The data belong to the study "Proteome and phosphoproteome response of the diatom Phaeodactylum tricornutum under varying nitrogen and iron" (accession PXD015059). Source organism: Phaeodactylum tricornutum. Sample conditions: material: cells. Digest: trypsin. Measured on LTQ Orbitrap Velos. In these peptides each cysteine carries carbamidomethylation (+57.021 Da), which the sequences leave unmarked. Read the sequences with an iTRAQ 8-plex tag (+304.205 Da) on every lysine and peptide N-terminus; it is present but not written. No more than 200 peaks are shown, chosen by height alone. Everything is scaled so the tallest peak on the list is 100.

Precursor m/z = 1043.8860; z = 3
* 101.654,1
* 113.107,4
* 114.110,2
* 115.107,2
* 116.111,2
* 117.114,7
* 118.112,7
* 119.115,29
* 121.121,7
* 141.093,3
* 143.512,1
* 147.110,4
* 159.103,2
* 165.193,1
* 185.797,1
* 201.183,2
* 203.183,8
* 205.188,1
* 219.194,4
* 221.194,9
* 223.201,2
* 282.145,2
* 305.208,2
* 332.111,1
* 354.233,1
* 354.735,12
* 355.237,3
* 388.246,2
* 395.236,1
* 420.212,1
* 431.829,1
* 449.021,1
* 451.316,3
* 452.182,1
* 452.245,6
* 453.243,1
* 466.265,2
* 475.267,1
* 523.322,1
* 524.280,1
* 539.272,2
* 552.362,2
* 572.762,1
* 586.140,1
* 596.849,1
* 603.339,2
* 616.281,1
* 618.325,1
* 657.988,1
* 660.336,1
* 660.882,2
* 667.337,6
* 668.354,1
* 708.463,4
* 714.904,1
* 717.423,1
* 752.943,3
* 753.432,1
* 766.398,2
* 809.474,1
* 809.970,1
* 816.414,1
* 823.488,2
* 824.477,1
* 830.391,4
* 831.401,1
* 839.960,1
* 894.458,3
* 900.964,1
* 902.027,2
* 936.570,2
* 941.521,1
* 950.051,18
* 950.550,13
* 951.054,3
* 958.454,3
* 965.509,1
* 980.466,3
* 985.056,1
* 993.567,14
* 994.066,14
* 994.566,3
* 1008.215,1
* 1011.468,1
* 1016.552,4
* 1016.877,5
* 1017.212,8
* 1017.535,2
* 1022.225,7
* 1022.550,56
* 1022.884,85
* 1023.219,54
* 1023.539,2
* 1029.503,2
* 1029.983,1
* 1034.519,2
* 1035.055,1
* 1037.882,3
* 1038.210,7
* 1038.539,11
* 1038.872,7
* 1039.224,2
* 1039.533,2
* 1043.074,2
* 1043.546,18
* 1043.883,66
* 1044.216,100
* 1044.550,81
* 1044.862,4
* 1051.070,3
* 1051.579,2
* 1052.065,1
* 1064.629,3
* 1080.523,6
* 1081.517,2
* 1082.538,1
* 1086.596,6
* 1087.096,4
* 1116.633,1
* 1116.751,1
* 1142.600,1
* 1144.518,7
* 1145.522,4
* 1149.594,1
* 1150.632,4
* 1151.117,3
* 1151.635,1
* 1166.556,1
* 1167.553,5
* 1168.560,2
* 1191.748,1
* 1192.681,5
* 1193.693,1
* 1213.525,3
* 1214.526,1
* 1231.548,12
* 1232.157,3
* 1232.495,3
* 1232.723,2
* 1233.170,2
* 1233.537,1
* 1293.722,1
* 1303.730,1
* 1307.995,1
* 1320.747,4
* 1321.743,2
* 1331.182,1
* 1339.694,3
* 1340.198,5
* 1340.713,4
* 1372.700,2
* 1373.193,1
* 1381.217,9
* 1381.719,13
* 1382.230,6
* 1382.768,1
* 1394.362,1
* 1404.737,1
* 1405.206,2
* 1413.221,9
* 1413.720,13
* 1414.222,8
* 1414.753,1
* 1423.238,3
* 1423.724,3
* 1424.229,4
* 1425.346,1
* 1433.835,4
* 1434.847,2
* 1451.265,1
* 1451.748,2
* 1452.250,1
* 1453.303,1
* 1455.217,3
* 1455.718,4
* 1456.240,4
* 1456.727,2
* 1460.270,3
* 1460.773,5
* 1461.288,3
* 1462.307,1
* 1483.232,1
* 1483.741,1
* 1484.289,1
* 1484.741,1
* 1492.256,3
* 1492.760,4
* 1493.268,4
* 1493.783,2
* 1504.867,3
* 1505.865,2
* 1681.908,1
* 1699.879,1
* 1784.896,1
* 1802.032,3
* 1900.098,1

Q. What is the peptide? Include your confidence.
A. M(ox)SQYQADSPPSLALQQQIDRTK
Estimated probability: 0.99
Close rivals: none

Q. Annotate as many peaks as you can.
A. 113.11 is tag reporter, 114.11 is tag reporter, 115.11 is tag reporter, 116.11 is tag reporter, 117.11 is tag reporter, 118.11 is tag reporter, 119.12 is tag reporter, 121.12 is tag reporter, 282.15 is int(SPP), 354.74 is y3++, 355.24 is y3++ isotope, 451.32 is y1, 452.25 is b1, 466.27 is int(PPSLA), 539.27 is b2, 552.36 is y2, 596.85 is y7++, 603.34 is b3-CH4SO, 660.88 is y8++, 667.34 is b3, 708.46 is y3, 717.42 is y9++, 752.94 is y10++, 766.40 is b4-CH4SO, 809.47 is y11++, 809.97 is y11++ isotope, 823.49 is y4, 830.39 is b4, 831.40 is b4 isotope, 894.46 is b5-CH4SO, 936.57 is y5, 941.52 is y14-NH3++, 950.05 is y14++, 950.55 is y14++ isotope, 951.05 is y14++ 2nd isotope, 958.45 is b5, 985.06 is y15-NH3++, 993.57 is y15++, 994.07 is y15++ isotope, 994.57 is y15++ 2nd isotope, 1011.47 is b6-H2O, 1022.55 is precursor-CH4SO+++, 1022.88 is precursor-CH4SO+++ isotope, 1023.22 is precursor-CH4SO+++ 2nd isotope, 1029.50 is b6, 1037.88 is precursor-H2O+++, 1038.21 is precursor-NH3+++, 1038.54 is precursor-NH3+++ isotope, 1038.87 is precursor-NH3+++ 2nd isotope, 1043.88 is precursor+++, 1044.22 is precursor+++ isotope, 1044.55 is precursor+++ 2nd isotope, 1051.07 is y16++, 1051.58 is y16++ isotope, 1064.63 is y6, 1080.52 is b7-CH4SO, 1081.52 is b7-CH4SO isotope, 1086.60 is y17++, 1087.10 is y17++ isotope, 1144.52 is b7, 1145.52 is b7 isotope, 1150.63 is y18++, 1167.55 is b8-CH4SO, 1168.56 is b8-CH4SO isotope, 1192.68 is y7, 1193.69 is y7 isotope, 1213.53 is b8-H2O, 1214.53 is b8-H2O isotope, 1231.55 is b8, 1232.16 is y19++, 1303.73 is y8-NH3, 1320.75 is y8, 1321.74 is y8 isotope, 1339.69 is y21++, 1340.20 is y21++ isotope, 1433.84 is y9, 1434.85 is y9 isotope, 1504.87 is y10, 1505.87 is y10 isotope, 1802.03 is y13

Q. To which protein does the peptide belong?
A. Photosystem I reaction center subunit III (psaF, A0A6B9XQR9), residues 53 to 74 (shared; other genes: 1).